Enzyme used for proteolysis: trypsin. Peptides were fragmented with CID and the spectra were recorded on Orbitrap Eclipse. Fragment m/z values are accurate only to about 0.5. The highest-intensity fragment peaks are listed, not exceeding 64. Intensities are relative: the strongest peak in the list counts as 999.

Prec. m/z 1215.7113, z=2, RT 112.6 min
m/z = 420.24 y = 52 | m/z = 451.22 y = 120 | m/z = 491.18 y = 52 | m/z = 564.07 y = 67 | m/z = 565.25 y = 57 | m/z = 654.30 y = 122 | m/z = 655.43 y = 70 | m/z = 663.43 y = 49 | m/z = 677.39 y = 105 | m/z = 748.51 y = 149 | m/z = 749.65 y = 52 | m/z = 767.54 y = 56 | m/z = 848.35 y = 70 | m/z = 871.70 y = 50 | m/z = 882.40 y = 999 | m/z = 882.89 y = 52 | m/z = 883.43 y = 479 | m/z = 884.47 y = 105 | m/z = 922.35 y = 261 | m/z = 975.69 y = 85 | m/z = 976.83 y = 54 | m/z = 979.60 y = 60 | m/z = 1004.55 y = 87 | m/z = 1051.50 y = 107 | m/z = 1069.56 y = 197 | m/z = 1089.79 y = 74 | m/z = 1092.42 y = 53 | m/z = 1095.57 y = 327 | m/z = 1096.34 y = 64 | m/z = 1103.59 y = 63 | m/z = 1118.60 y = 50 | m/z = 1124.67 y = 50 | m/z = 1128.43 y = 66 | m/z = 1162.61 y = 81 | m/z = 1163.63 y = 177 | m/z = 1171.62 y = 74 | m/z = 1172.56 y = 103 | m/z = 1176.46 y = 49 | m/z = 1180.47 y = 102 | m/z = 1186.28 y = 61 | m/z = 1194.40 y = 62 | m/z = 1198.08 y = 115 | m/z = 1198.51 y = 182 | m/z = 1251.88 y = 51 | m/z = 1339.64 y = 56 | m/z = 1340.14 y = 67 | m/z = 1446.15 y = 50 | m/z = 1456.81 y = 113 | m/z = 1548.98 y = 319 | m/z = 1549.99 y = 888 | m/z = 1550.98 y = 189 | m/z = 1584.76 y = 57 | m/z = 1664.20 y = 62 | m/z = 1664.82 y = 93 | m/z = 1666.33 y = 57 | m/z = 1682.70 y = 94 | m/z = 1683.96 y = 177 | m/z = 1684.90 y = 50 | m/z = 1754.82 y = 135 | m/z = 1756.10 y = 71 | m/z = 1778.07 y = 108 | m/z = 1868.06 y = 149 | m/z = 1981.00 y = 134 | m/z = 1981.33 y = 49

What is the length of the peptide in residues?
16 amino acid residues.

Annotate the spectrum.
882.40 b5; 1548.98 y11; 748.51 y4; 654.30 b3; 451.22 y1; 677.39 y3; 1664.82 b12-H2O; 975.69 y6; 979.60 b6; 767.54 b4; 976.83 y6 iso1; 1092.42 b7; 491.18 b2; 749.65 y4 iso1; 420.24 b1; 1251.88 y8

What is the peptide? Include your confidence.
[TMTpro]-DAYLDPISYLQVALLK[TMTpro] (almost certain, 99%)

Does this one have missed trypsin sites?
No site was missed.

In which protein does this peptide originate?
Phosphoenolpyruvate carboxylase (ppc, A0A291Q9V6), residues 867 to 882.